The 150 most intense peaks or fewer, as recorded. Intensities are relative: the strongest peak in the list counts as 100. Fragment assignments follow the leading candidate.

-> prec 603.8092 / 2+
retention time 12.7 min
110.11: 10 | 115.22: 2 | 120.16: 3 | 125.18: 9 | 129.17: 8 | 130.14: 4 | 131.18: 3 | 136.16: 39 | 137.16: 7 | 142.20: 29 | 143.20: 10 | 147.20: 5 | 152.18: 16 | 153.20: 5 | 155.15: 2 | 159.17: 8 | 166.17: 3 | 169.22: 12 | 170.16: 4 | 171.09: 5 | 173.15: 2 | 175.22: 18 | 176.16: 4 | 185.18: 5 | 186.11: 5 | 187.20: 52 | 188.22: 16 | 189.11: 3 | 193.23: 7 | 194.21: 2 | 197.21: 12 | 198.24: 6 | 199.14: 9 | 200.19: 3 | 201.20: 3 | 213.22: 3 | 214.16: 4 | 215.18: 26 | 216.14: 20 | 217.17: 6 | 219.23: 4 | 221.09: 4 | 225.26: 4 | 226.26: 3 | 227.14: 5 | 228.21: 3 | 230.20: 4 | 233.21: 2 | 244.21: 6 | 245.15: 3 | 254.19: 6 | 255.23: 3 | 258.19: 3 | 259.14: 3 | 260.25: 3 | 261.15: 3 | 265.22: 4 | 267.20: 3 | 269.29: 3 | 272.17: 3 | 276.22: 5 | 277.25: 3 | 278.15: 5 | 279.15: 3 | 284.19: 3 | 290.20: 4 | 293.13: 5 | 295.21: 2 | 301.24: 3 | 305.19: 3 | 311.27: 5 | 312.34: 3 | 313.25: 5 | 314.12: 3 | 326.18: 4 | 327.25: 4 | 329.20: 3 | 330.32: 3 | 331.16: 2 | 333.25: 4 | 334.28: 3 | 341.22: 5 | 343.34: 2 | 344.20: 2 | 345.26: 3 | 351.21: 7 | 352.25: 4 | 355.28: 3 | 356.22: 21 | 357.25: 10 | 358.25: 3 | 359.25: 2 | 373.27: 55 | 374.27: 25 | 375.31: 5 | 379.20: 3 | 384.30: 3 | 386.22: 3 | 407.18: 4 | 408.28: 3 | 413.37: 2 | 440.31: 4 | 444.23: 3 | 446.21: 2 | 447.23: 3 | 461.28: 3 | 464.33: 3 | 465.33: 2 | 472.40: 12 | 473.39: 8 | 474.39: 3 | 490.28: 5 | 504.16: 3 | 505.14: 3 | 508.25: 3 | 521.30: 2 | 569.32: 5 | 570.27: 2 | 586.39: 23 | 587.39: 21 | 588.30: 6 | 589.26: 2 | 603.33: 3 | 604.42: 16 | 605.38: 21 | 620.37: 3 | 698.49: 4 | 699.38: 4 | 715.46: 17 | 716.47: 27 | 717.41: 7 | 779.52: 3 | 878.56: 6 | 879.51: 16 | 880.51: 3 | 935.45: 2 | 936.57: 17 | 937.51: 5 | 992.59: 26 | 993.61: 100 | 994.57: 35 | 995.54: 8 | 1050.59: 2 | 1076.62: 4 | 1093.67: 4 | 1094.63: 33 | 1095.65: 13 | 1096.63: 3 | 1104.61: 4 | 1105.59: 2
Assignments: y1 +R 175.22; y2 +T 276.22; y3 +P 373.27; y4 +V 472.40; y5 +N 586.39; y6 +E 715.46; y7 +Y 878.56; y9 +GG 992.59; y10 +T 1093.67; b2 +LT 215.18; b3 +G 272.17; b4 +G 329.20; y2-18 258.19; y3-18 355.28; y3-17 356.22; y5-17 569.32; b2-18 197.21; b3-18 254.19; b4-18 311.27; a2 187.20; a3 244.21; a4 301.24; imm. Y 136.16; y5-17 isotope 570.27
Call: LTGGYENVPTR
ID confidence: high, 99%
Runners-up: none
Modified residues: none
Molecular formula: C52H83N15O18
Calculated monoisotopic mass: 1205.6041 Da
Matched intensity: 29%
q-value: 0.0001
Measured neutral mass: 1205.604 Da
Order not fixed by the main ion series: none

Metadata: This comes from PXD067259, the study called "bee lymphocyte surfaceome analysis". Sample species: Apis mellifera. Sample details: material: hemocytes; extract: cell-surface tryptic shaving peptides. The enzyme used for digestion was trypsin. Spectra from Orbitrap Exploris 240, fragmentation method HCD. Fragment masses are of low resolution, good to about 0.5 m/z.